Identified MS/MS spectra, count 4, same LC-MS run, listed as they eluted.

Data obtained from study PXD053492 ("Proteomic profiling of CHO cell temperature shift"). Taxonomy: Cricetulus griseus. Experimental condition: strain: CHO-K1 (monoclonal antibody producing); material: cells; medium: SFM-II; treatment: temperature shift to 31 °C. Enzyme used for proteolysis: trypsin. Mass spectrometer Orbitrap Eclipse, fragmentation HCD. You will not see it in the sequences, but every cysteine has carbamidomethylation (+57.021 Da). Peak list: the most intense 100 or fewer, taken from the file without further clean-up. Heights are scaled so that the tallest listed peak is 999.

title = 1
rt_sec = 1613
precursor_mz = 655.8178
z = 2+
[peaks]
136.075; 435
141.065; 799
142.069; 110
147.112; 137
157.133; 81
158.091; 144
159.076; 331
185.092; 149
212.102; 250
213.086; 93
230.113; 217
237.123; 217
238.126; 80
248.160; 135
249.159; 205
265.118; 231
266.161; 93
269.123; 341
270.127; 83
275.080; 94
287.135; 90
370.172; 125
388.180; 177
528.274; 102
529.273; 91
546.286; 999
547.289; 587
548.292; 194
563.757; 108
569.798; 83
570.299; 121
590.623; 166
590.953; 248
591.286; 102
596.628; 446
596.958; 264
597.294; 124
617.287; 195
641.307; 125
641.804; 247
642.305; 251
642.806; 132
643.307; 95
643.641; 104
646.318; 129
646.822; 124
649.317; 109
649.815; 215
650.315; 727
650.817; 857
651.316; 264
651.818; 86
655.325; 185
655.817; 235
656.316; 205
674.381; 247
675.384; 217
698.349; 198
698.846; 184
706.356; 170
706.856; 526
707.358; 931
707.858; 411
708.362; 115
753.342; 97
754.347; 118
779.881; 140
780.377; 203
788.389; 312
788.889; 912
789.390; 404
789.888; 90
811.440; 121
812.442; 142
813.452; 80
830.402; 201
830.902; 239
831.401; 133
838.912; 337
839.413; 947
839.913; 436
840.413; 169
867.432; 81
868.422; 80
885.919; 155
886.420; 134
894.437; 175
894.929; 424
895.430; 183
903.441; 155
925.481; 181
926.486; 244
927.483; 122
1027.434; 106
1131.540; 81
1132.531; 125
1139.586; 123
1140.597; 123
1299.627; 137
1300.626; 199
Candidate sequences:
1. ALVADSHPESER (confidence 90%)
PTMs: none
Precursor error: -4.0 ppm
Observed mass: 1309.621 Da
Interpreted peaks: 655.817 p^2, 656.316 p^2+i, 617.287 y5, 158.091 y1-NH3, 754.347 y6, 563.757 y10^2, 1027.434 y9, 287.135 y2-NH3, 157.133 a2

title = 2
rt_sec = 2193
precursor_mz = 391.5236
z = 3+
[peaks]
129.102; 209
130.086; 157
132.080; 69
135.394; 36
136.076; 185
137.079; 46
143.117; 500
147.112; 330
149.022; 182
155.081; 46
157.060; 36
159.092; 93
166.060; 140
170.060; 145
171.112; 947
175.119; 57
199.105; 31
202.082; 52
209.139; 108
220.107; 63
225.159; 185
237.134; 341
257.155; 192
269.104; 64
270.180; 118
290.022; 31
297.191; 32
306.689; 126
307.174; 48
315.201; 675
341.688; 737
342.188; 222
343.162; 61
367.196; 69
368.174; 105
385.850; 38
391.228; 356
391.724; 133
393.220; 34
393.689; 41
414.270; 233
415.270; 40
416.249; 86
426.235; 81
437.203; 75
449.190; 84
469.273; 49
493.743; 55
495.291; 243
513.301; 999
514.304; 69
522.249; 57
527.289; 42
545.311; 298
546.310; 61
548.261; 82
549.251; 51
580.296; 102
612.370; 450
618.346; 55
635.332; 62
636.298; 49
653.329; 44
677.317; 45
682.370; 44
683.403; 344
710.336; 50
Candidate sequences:
1. WLSTHVCNR (confidence 90%)
PTMs: only the fixed ones
Precursor error: -5.7 ppm
Observed mass: 1171.549 Da
Interpreted peaks: 159.092 imm(W), 449.190 y3, 548.261 y4, 437.203 y7^2, 343.162 y5^2, 175.119 y1, 493.743 y8^2, 393.689 y6^2, 385.850 p-NH3^3
Apparently also in the isolation window: VAVPTPAK/2 at m/z 391.74, with 147.112 y1, 171.112 b2, 270.180 b3, 315.201 y3, 416.249 y4, 513.301 y5, 612.370 y6, 683.403 y7

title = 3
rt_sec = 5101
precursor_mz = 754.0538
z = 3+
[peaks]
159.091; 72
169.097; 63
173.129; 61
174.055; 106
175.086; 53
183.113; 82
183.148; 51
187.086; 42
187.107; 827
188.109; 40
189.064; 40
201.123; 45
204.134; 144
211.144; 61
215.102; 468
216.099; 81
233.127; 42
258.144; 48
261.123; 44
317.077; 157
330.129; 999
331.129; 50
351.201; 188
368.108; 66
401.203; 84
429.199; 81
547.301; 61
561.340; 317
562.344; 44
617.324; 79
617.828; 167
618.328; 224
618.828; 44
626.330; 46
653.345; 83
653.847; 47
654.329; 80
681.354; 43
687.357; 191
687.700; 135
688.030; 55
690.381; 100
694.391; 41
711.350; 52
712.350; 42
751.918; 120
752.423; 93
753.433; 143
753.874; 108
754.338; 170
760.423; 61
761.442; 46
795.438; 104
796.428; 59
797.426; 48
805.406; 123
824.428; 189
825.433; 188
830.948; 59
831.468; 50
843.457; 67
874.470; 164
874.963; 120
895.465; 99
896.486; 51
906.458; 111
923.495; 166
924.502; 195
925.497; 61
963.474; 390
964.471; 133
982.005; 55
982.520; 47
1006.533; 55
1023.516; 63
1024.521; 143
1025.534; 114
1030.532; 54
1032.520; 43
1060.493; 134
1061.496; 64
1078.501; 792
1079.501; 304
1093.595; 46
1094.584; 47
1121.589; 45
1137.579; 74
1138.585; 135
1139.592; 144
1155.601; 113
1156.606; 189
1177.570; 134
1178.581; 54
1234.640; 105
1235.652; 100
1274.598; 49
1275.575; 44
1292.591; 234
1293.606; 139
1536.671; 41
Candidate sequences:
1. EAPSQSASPALQHLVEGLGPSGK (confidence 90%)
PTMs: none
Precursor error: -4.4 ppm
Observed mass: 2259.140 Da
Interpreted peaks: 187.107 y2-NH3, 687.357 y21^3, 874.470 y18^2, 204.134 y2, 751.918 y15^2, 795.438 y16^2, 752.423 y15^2+i, 843.457 y9, 547.301 y11^2, 830.948 y17^2, 982.005 y20^2, 1030.532 y21^2, 1093.595 y11, 694.391 y14-H2O^2, 188.109 y2-NH3+i
Apparently also in the isolation window: DVDVDGTDEPIFGK/2 at m/z 753.85, with 215.102 b2, 330.129 b3, 351.201 y3, 429.199 b4, 561.340 y5, 690.381 y6, 805.406 y7, 906.458 y8, 963.474 y9, 1078.501 y10, 1177.570 y11, 1292.591 y12

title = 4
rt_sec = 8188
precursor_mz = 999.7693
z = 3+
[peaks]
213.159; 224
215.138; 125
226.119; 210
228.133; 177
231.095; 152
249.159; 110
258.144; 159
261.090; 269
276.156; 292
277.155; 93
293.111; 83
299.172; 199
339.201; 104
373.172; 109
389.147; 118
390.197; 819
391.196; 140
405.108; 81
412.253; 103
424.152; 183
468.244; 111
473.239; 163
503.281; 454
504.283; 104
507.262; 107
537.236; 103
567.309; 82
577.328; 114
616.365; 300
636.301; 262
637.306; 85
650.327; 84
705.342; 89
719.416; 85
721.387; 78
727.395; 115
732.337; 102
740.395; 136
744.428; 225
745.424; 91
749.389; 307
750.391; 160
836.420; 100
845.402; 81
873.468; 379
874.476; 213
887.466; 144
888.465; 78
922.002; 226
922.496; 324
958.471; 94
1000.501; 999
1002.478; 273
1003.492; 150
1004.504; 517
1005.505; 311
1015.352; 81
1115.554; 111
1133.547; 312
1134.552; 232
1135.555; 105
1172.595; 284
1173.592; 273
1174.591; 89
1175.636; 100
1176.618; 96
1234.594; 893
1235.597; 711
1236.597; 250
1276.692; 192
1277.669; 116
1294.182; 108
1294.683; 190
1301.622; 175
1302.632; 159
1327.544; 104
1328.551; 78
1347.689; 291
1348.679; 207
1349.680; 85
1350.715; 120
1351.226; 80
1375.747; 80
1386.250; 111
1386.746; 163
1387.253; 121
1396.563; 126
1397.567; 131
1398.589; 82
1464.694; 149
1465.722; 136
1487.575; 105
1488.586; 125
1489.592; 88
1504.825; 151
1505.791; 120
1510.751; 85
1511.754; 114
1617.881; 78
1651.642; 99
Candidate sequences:
1. LVMEYLSSCDECYITEMEQLLNEK (confidence 90%)
PTMs: only the fixed ones
Precursor error: -10.1 ppm
Observed mass: 2996.286 Da
Interpreted peaks: 1234.594 y10, 390.197 y3, 1235.597 y10+i, 1004.504 y8, 503.281 y4, 873.468 y7, 1133.547 y9, 1005.505 y8+i, 749.389 b6, 616.365 y5, 276.156 y2, 1347.689 y11, 261.090 ME internal, 636.301 b5, 1236.597 y10+2i, 1134.552 y9+i, 744.428 y6, 213.159 b2, 874.476 y7+i, 424.152 MEY internal, 228.133 LN internal, 473.239 b4, 750.391 b6+i, 258.144 y2-H2O, 231.095 TE internal, 1488.586 b12+i, 389.147 MEQ internal, 727.395 y6-NH3, 1511.754 y12+i, 249.159 YL-CO internal, 373.172 y3-NH3, 1487.575 b12, 1135.555 y9+2i, 1327.544 b11, 504.283 y4+i, 537.236 MEYL internal, 836.420 b7, 277.155 YL internal, 745.424 y6+i, 1489.592 b12+2i, 1510.751 y12, 637.306 b5+i, 293.111 EY internal, 405.108 CDE internal, 1328.551 b11+i
Apparently also in the isolation window: TLSSSTQASIEIDSLYEGIDFYTSITR/3 at m/z 999.82, with 215.138 b2, 577.328 y5, 705.342 b7, 740.395 y6, 887.466 y7, 1172.595 y10, 1464.694 y12